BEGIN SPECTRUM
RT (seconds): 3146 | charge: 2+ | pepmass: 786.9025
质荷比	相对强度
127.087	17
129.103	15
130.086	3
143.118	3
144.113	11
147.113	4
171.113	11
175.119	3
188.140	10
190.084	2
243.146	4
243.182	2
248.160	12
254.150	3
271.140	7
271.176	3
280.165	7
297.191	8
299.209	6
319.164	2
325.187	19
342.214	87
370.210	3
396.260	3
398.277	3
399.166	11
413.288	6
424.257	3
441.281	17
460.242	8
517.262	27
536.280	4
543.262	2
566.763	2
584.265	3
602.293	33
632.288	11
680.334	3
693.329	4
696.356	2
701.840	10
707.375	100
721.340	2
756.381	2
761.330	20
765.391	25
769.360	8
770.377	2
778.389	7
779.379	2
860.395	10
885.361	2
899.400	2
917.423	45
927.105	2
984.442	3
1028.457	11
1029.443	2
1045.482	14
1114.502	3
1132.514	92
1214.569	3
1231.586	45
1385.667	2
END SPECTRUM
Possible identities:
#1 VAK[Carbamyl]VSQGVEDGPDTK	70%
#2 [Carbamyl]-VAKVSQGVEDGPDTK	25%
From protein: SUMO-activating enzyme subunit 1 (SAE1, Q9UBE0)
Organism: Homo sapiens
Observed mass: 1571.790 Da
Assignments for the first candidate:
y1-H2O: 129.103
y1-NH3: 130.086
a2: 143.118
y1: 147.113
b2: 171.113
AK[Carbamyl] internal: 243.146
K[Carbamyl]V-CO internal: 243.182
y2: 248.160
K[Carbamyl]V internal: 271.176
b3-NH3: 325.187
b3: 342.214
a4: 413.288
b4-NH3: 424.257
b4: 441.281
y4: 460.242
y5: 517.262
y11^2: 566.763
y6: 632.288
y13-NH3^2: 693.329
y13^2: 701.840
y7: 761.330
p-NH3^2: 778.389
y8: 860.395
y9-H2O: 899.400
y9: 917.423
y10-NH3: 1028.457
y10: 1045.482
y11-H2O: 1114.502
y11: 1132.514
y12-NH3: 1214.569
y12: 1231.586
y13-NH3: 1385.667

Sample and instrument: Taxonomy: Homo sapiens. The method of fragmentation was HCD.